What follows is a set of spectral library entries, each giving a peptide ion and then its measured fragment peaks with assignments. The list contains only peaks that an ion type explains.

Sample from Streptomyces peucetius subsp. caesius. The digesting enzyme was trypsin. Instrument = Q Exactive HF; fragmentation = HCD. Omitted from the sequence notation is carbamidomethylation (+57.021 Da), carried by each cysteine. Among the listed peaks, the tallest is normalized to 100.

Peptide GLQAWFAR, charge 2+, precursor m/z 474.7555
[84.04, 19] [imm(Q-NH3)] [86.10, 100] [imm(L/I)] [101.07, 42] [imm(Q)]
[112.09, 5] [imm(R-NH3)] [120.08, 21] [imm(F)] [143.12, 82] [a2]
[157.11, 3] [y1-H2O] [158.09, 7] [y1-NH3] [159.09, 15] [imm(W)]
[171.11, 22] [b2] [172.11, 3] [internal QA-CO] [175.12, 40] [y1]
[200.10, 5] [internal QA] [242.15, 2] [internal LQ] [246.16, 12] [y2]
[271.17, 5] [a3] [281.64, 6] [y4-NH3 2+] [290.15, 3] [y4 2+]
[299.17, 11] [b3] [393.22, 21] [y3] [579.30, 26] [y4]
[650.34, 34] [y5] [761.37, 7] [y6-NH3] [778.40, 13] [y6]
Conf.: 99%

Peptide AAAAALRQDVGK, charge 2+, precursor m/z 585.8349
[84.08, 56] [imm(K-NH3)] [86.10, 16] [imm(L/I)] [115.09, 59] [a2]
[129.10, 86] [y1-H2O] [130.09, 30] [y1-NH3] [143.08, 70] [b2]
[147.11, 30] [y1] [186.12, 31] [a3] [187.11, 11] [y2-NH3]
[204.13, 71] [y2] [214.12, 57] [b3] [257.16, 14] [a4]
[285.16, 18] [b4] [303.20, 55] [y3] [418.23, 8] [y4]
[479.27, 8] [y9 2+] [514.80, 33] [y10 2+] [550.31, 15] [y11 2+]
[815.48, 23] [y7] [868.46, 100] [b9] [886.51, 37] [y8]
[957.54, 29] [y9] [967.53, 13] [b10] [1024.56, 15] [b11]
[1028.57, 26] [y10]
Conf.: 99%

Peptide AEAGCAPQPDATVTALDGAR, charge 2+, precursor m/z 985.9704
[173.09, 5] [a2] [175.12, 13] [y1] [198.12, 3] [internal PQ-CO]
[201.09, 7] [b2] [218.06, 4] [internal GC] [226.12, 28] [internal PQ]
[232.08, 3] [internal CA] [272.12, 10] [b3] [289.10, 12] [internal AGC]
[303.18, 42] [y3] [329.15, 4] [b4] [341.14, 5] [internal QPD]
[360.13, 5] [internal AGCA] [418.21, 6] [y4] [471.16, 4] [b5-H2O]
[489.18, 7] [b5] [560.22, 14] [b6] [602.33, 6] [y6]
[648.83, 5] [y13-H2O 2+] [703.37, 14] [y7] [706.37, 6] [y14 2+]
[785.32, 5] [b8] [802.45, 5] [y8] [903.49, 7] [y9]
[974.53, 23] [y10] [1186.61, 88] [y12] [1314.68, 4] [y13]
[1393.69, 5] [y14-H2O] [1411.72, 100] [y14] [1482.76, 15] [y15]
Conf.: 99%

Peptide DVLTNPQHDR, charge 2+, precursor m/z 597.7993
[84.05, 6] [imm(Q-NH3)] [86.10, 49] [imm(L/I)] [87.06, 7] [imm(N)]
[110.07, 19] [imm(H)] [175.12, 41] [y1] [187.11, 95] [a2]
[197.13, 10] [internal LT-H2O] [215.10, 65] [b2] [215.14, 7] [internal LT]
[216.10, 11] [internal TN] [290.14, 11] [y2] [317.66, 7] [y5-H2O 2+]
[326.66, 7] [y5 2+] [328.19, 15] [b3] [383.68, 10] [y6 2+]
[411.23, 9] [b4-H2O] [427.21, 9] [y3] [555.27, 8] [y4]
[652.32, 100] [y5] [766.36, 32] [y6] [867.41, 65] [y7]
[980.49, 15] [y8]
Conf.: 99%

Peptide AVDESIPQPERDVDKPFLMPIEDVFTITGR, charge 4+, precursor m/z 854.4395
[245.08, 28] [internal DE] [245.13, 13] [internal PF] [249.12, 3] [internal FT]
[286.14, 19] [b3] [314.10, 37] [internal DES-H2O] [316.16, 5] [y3-NH3]
[332.11, 26] [internal DES] [333.19, 15] [y3] [340.19, 6] [internal PIE]
[342.18, 3] [internal LMP] [344.14, 4] [internal VDE] [358.21, 15] [internal PFL]
[387.18, 4] [a4] [415.18, 5] [b4] [445.19, 4] [internal DESI]
[446.27, 20] [y4] [452.22, 3] [internal PQPE] [484.20, 10] [b5-H2O]
[489.25, 4] [internal PFLM] [502.21, 6] [b5] [547.32, 41] [y5]
[597.29, 9] [b6-H2O] [615.29, 4] [b6] [624.33, 8] [y11 2+]
[676.38, 3] [y6-H2O] [689.85, 3] [y12 2+] [694.39, 71] [y6]
[712.34, 7] [b7] [723.34, 3] [internal PQPERD] [793.46, 18] [y7]
[840.42, 4] [b8] [868.47, 3] [y15 2+] [908.49, 21] [y8]
[932.51, 3] [y16 2+] [934.15, 7] [y24 3+] [1019.50, 4] [y9-H2O]
[1037.53, 31] [y9] [1066.52, 6] [b10] [1082.21, 6] [y28 3+]
[1084.53, 6] [b19 2+] [1150.60, 11] [y10] [1229.64, 4] [y11-H2O]
[1247.66, 100] [y11] [1311.63, 7] [b23 2+] [1378.70, 20] [y12]
[1400.71, 4] [y24 2+] [1491.80, 8] [y13] [1638.84, 3] [y14]
[1679.83, 3] [b15] [1735.89, 4] [y15]
Conf.: 99%